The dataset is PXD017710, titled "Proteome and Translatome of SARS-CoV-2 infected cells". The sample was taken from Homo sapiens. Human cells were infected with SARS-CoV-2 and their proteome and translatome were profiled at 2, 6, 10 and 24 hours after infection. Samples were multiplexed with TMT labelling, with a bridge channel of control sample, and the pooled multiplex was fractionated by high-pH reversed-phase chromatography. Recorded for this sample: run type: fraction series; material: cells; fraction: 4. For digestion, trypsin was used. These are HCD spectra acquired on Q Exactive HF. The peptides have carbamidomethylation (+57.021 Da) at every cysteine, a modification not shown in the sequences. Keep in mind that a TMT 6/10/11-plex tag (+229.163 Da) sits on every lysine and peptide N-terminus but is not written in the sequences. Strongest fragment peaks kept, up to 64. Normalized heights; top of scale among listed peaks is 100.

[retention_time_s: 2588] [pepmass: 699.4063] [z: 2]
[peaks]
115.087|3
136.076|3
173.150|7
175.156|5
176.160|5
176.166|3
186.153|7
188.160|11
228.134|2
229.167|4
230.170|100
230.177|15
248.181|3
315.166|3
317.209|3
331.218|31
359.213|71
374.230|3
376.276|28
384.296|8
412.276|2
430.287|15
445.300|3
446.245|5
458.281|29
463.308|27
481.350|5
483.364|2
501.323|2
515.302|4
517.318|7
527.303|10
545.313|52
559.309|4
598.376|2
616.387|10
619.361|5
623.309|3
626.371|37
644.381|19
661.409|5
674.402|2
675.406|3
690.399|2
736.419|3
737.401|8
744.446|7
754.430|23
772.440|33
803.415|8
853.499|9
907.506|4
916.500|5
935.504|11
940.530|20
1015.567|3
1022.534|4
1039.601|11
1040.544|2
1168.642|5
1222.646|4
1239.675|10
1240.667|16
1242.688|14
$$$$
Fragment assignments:
y1 +K: 376.276
y2 +S: 463.308
y3 +Y: 626.371
y4 +Q: 754.430
y5 +V: 853.499
y6 +S: 940.530
y7 +V: 1039.601
b1 +E: 359.213
b2 +V: 458.281
b3 +S: 545.313
b4 +V: 644.381
b5 +Q: 772.440
b6 +Y: 935.504
b7 +S: 1022.534
y2-H2O: 445.300
y4-H2O: 736.419
y4-NH3: 737.401
b3-H2O: 527.303
a1: 331.218
a2: 430.287
a3: 517.318
a4: 616.387
a5: 744.446
a6: 907.506
prec-H2O++: 690.399
internal-VQ: 228.134
internal-SVQ: 315.166
imm. Y: 136.076
cleaved tag: 230.170
Peptide call: EVSVQYSK - 0.99
Modified residues: only the fixed ones | Elemental formula: C57[13C]8H106N12[15N]2O19 | Precursor mass error: +0.9 ppm | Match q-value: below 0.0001 | Precursor neutral mass: 1396.798 Da | Stretches of unproven order: none